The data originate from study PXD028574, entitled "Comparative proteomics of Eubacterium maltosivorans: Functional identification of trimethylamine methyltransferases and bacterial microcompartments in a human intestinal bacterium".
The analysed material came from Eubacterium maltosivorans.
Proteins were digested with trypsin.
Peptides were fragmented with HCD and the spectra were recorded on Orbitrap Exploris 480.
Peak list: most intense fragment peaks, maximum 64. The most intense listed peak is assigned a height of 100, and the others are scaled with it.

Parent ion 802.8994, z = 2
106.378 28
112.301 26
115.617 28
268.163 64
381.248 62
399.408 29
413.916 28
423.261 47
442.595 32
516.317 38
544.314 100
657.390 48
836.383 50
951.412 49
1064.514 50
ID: QLDALLDGMSDTGIR (confidence 60%)
Precursor neutral mass: 1603.784 Da
What each peak is:
y8 836.383
y9 951.412
y10 1064.514